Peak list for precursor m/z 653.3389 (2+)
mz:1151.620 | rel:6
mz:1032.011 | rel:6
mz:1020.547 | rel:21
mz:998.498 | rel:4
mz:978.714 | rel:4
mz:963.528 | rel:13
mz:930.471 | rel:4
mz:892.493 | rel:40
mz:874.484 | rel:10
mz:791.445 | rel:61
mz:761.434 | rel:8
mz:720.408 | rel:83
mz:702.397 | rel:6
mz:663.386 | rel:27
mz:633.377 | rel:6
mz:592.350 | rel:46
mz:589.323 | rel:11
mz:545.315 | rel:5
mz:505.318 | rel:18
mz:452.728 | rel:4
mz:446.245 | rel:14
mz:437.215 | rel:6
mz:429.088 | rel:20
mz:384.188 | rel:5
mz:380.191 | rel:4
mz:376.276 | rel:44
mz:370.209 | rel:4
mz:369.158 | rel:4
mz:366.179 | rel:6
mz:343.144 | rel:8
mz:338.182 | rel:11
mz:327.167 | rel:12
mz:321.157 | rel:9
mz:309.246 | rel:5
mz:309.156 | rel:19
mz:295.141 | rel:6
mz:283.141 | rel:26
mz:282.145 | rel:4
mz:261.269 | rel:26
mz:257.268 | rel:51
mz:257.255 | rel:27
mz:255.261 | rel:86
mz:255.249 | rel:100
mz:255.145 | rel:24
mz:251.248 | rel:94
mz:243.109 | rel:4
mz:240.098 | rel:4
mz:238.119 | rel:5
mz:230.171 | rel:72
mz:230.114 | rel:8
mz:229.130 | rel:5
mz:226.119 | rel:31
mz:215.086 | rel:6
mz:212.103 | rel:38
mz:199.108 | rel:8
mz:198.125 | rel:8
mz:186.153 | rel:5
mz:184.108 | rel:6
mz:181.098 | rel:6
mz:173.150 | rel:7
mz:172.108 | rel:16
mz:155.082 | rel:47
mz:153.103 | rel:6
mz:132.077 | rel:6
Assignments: 376.276 y1 +K[TMT6plex], 505.318 y2 +E, 592.350 y3 +S, 663.386 y4 +A, 720.408 y5 +G, 791.445 y6 +A, 892.493 y7 +T, 963.528 y8 +A, 1020.547 y9 +G, 343.144 b4, 702.397 y5-H2O, 874.484 y7-H2O, 212.103 internal GPG, 226.119 internal PGA, 230.114 internal GAT, 283.141 internal GPGA, 327.167 internal PGAT, 230.171 whole tag
First choice: MGPGATAGASEK[TMT6plex] - 0.99
Modified residues: a TMT 6/10/11-plex tag on K12; Mass error: +2.7 ppm; Explained intensity: 44%; Cleavages seen: 9 of 11; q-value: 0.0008; Order taken from the database: M1-P3

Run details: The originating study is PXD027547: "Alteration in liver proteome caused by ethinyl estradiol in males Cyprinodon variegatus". The sample derives from Cyprinodon variegatus. Sample conditions: run type: fraction series; material: liver; sex: male; TMT mix: 5 ethinyl estradiol 100 ng/L pools and 5 solvent control (DMSO) pools; time: 7 days exposure. Digestion enzyme: trypsin. MS/MS acquired on LTQ Orbitrap Elite.